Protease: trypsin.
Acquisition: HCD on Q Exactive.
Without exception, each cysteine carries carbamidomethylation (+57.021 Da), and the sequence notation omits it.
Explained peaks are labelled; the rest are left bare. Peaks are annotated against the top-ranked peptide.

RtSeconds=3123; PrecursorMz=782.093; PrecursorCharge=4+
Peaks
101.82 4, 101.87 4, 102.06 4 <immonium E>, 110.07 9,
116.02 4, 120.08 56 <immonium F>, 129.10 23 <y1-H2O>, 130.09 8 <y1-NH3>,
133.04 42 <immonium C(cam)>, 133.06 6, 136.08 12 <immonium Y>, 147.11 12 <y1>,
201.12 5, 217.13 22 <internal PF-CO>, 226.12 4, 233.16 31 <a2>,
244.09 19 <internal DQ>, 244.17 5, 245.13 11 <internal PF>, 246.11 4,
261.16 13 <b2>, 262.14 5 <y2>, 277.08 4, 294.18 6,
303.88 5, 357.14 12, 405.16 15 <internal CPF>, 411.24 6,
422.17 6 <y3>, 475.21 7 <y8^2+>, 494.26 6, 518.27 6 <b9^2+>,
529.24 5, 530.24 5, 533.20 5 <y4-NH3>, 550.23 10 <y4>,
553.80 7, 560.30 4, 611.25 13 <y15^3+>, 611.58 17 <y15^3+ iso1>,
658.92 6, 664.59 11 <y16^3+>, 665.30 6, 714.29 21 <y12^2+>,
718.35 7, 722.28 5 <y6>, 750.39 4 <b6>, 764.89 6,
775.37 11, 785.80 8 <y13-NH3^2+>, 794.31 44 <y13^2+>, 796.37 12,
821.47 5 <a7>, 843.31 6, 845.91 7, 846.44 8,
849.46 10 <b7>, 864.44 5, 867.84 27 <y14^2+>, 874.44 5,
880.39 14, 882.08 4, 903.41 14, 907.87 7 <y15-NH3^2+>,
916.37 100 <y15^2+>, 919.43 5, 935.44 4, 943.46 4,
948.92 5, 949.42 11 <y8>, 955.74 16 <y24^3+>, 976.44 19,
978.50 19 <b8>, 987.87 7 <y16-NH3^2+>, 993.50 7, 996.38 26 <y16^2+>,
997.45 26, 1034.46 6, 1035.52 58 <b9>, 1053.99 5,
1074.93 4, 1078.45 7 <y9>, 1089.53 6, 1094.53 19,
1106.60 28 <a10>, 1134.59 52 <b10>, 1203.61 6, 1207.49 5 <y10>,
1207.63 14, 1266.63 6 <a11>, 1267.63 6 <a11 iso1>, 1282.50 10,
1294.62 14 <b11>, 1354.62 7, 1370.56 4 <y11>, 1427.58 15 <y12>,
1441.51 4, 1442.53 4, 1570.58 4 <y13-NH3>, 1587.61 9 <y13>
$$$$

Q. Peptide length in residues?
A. 26 residues.

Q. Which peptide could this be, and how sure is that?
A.
1) FLADRFVEGVCPFCGYEEARGDQCDK - almost certain

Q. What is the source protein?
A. Methionine--tRNA ligase, cytoplasmic (MARS1, P56192), residues 395 to 420.

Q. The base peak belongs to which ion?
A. m/z 916.37 = y15^2+; the last 15 residues (PFCGYEEARGDQCDK), charge 2+.

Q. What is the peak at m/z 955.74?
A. The peak at m/z 955.74 is assigned to y24^3+, which represents the last 24 residues (ADRFVEGVCPFCGYEEARGDQCDK), charge 3+.